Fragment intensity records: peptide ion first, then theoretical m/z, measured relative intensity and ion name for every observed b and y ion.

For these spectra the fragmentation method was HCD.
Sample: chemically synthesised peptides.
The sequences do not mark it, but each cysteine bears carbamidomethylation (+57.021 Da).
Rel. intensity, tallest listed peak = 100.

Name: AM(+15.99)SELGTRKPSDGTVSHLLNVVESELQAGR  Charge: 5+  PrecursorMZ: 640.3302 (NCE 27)
175.119 4 y1+
216.122 3 y4++
219.080 4 b2+
232.140 12 y2+
272.664 10 y5++
303.178 34 y3+
306.112 1 b3+
337.185 1 y6++
380.701 3 y7++
431.236 60 y4+
435.154 1 b4+
445.222 1 y8++
544.320 50 y5+
548.238 1 b5+
590.953 4 b17+++
628.648 8 b18+++
645.311 4 b12++
666.342 10 b19+++
673.363 11 y6+
675.352 2 y19+++
704.357 88 b20+++
704.362 88 y20+++
714.396 1 y13++
724.346 1 b14++
737.379 100 b21+++
760.395 29 y7+
770.402 25 b22+++
813.416 32 b23+++
817.396 1 b16++
842.427 9 b24+++
885.441 8 b25+++
885.926 4 b17++
889.437 30 y8+
923.136 1 b26+++
942.468 2 b18++
988.506 2 y9+
989.501 1 b28+++
990.504 1 b9+
999.010 3 b19++
1056.031 5 b20++
1056.040 5 y20++
1105.565 6 b21++
1155.099 3 b22++
1219.621 2 b23++

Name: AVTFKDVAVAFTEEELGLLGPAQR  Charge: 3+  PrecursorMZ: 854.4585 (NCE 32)
171.113 5 b2+
175.119 8 y1+
272.160 2 b3+
303.178 2 y2+
374.215 1 y3+
416.732 1 b8++
419.229 1 b4+
466.266 3 b9++
471.267 41 y4+
501.785 5 b10++
528.289 100 y5+
547.324 1 b5+
575.319 4 b11++
625.843 4 b12++
641.373 34 y6+
662.351 6 b6+
690.364 2 b13++
754.457 12 y7+
754.885 3 b14++
761.419 11 b7+
811.478 52 y8+
819.406 3 b15++
832.456 14 b8+
924.562 14 y9+
931.525 21 b9+
1002.562 16 b10+
1053.605 7 y10+
1149.630 9 b11+
1182.648 5 y11+
1250.678 4 b12+
1311.690 3 y12+
1379.721 2 b13+
1412.738 2 y13+
1637.806 1 b15+

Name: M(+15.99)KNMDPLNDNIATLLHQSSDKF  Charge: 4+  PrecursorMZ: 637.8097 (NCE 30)
166.086 45 y1+
294.181 12 y2+
318.628 14 b5++
367.154 21 b6++
409.208 4 y3+
423.696 9 b7++
424.698 8 y7++
480.717 6 b8++
481.241 10 y8++
496.240 4 y4+
521.221 7 b4+
537.783 9 y9++
538.231 6 b9++
583.272 9 y5+
588.306 31 y10++
595.252 11 b10++
623.825 100 y11++
636.248 34 b5+
638.330 55 y17+++
651.794 6 b11++
680.367 24 y12++
711.331 13 y6+
733.301 15 b6+
737.388 14 y13++
794.902 15 y14++
846.385 17 b7+
848.390 27 y7+
851.923 29 y15++
908.465 5 y16++
956.992 4 y17++
961.474 14 y8+
1074.558 6 y9+
1175.605 10 y10+
1189.498 7 b10+
1246.643 11 y11+

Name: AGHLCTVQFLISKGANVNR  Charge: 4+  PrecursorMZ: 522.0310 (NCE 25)
315.670 3 y6++
320.647 6 b6++
357.880 2 y10+++
370.181 4 b7++
379.717 3 y7++
406.903 2 y11+++
423.233 31 y8++
434.211 11 b8++
449.589 2 y12+++
479.775 70 y9++
502.273 2 y4+
507.745 8 b9++
536.317 58 y10++
539.240 3 b5+
609.851 100 y11++
630.332 18 y6+
640.287 22 b6+
673.881 70 y12++
739.356 24 b7+
758.427 3 y7+
845.459 13 y8+
867.414 16 b8+
958.543 4 y9+
1014.483 10 b9+

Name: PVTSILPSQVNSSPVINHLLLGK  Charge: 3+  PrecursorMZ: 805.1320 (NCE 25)
147.113 2 y1+
197.128 32 b2+
204.134 7 y2+
298.176 19 b3+
317.218 6 y3+
340.726 1 y6++
385.208 13 b4+
397.748 1 y7++
430.302 4 y4+
454.290 1 y8++
498.292 27 b5+
543.386 1 y5+
552.350 17 y10++
595.866 5 y11++
611.376 48 b6+
639.382 4 y12++
680.445 2 y6+
696.404 4 y13++
708.429 1 b7+
745.938 3 y14++
794.488 6 y7+
809.967 2 y15++
853.483 2 y16++
902.010 100 y17++
907.572 4 y8+
923.520 6 b9+
936.005 1 b18++
958.552 42 y18++
992.547 1 b19++
1006.641 1 y9+
1015.094 6 y19++
1022.588 4 b10+
1049.089 1 b20++
1058.610 9 y20++
1103.693 20 y10+
1109.134 31 y21++
1158.668 1 y22++
1190.726 4 y11+
1277.758 4 y12+
1310.695 2 b13+
1391.801 4 y13+
1490.869 1 y14+
1803.012 1 y17+